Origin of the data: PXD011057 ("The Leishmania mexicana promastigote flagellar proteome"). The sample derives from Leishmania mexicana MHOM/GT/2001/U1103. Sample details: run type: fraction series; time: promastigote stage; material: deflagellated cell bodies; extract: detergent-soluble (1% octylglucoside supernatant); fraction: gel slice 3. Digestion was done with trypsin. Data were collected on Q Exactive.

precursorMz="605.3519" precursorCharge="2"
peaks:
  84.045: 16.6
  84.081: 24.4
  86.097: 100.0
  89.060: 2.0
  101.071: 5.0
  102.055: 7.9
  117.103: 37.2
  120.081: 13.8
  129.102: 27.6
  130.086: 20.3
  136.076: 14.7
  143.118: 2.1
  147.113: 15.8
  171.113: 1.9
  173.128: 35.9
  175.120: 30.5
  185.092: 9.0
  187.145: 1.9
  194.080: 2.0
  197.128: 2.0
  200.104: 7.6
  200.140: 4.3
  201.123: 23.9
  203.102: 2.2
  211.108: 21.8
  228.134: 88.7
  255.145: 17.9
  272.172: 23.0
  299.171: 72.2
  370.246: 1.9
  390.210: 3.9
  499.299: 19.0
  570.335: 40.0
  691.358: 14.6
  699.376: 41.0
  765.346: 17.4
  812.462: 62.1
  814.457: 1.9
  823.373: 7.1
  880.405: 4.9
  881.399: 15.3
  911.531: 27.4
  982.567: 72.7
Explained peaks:
y1 +R: 175.120
y2 +P: 272.172
y5 +GAV: 499.299
y6 +A: 570.335
y7 +E: 699.376
y8 +L: 812.462
y9 +V: 911.531
y10 +A: 982.567
b2 +VQ: 228.134
b3 +A: 299.171
y2-17: 255.145
b2-17: 211.108
a2: 200.140
internal AV-28: 143.118
internal AV: 171.113
internal VP: 197.128
internal QA: 200.104
immonium E-18: 84.045
immonium L/I: 86.097
immonium Q: 101.071
immonium E: 102.055
Likeliest peptide: VQAVLEAGAVPR 99%
PTMs: none | Elemental formula: C53H92N16O16 | Error: +1.3 ppm | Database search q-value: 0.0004 | Protein: Importin subunit alpha (LMXM_29_1120, E9B0P1) | Position in protein: 290-301 | Taxon: Leishmania mexicana | Measured neutral mass: 1208.689 Da